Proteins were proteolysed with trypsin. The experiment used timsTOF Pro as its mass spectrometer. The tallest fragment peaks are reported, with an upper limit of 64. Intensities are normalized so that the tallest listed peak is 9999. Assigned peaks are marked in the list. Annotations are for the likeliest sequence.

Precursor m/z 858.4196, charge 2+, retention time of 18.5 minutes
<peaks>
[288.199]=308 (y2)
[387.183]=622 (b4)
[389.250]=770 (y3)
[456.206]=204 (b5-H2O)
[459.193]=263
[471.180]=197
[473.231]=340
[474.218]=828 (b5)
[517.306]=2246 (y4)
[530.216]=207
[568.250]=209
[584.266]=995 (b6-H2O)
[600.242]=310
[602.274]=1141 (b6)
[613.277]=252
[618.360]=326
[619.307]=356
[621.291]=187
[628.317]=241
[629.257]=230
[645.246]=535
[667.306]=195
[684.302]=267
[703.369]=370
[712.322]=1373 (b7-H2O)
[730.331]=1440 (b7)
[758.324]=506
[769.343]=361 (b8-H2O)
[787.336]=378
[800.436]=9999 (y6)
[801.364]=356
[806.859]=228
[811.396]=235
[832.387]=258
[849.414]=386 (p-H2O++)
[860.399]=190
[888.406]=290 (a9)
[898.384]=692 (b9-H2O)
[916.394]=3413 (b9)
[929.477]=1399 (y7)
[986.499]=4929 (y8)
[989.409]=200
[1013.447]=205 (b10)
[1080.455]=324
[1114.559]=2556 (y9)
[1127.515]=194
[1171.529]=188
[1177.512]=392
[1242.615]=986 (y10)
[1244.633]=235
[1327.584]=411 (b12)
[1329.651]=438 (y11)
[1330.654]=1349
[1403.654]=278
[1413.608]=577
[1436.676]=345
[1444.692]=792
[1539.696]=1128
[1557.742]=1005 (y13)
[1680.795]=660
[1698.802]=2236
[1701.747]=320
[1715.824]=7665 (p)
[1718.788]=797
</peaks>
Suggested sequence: SALDSQQGEPWQTIR
Match probability: 0.99
Modifications: none | Theoretical neutral mass: 1714.8275 Da | Error: -1.6 ppm | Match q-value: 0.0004